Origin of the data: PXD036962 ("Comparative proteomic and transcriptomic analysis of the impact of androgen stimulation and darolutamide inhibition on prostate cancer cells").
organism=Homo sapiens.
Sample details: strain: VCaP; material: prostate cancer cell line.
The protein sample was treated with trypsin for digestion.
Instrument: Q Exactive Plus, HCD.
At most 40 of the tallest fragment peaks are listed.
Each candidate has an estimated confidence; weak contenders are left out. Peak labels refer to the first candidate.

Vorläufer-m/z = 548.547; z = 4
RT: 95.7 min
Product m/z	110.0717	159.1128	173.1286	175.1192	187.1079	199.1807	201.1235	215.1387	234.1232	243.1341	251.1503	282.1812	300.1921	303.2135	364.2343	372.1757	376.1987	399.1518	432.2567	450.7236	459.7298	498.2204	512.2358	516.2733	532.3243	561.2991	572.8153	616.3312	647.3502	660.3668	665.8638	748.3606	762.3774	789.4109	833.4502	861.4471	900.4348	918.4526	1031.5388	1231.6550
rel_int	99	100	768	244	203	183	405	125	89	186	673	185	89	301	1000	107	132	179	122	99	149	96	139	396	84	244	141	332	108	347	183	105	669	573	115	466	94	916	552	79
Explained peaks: Imm-H = 110.0717, internal-VS-CO = 159.1128, internal-SI-CO = 173.1286, y1 = 175.1192, internal-VS = 187.1079, internal-SI = 201.1235, internal-IE-CO = 215.1387, internal-IE = 243.1341, b2 = 251.1503, internal-LPA = 282.1812, internal-VSI = 300.1921, y2 = 303.2135, b3 = 364.2343, internal-IEE = 372.1757, internal-PADD = 399.1518, y3 = 432.2567, y7-H2O^2+ = 450.7236, y7^2+ = 459.7298, internal-PADDV = 498.2204, y8^2+ = 516.2733, b5 = 532.3243, y4 = 561.2991, y9^2+ = 572.8153, y10^2+ = 616.3312, b6 = 647.3502, y5 = 660.3668, y11^2+ = 665.8638, b7 = 762.3774, y6 = 789.4109, a8 = 833.4502, b8 = 861.4471, y7-H2O = 900.4348, y7 = 918.4526, y8 = 1031.5388, y10 = 1231.6550
Assignment: LHLPADDVVSIIEEVEEKR
Match confidence: near certain
Lower-ranked matches: none close
Molecular formula: C96H159N25O33
Calculated mass: 2190.1532 Da
Intensity explained: 94%
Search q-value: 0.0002
From protein: Neurosecretory protein VGF (VGF, O15240)
Protein's organism: Homo sapiens
Order not shown by the fragments: L1-H2, P4-A5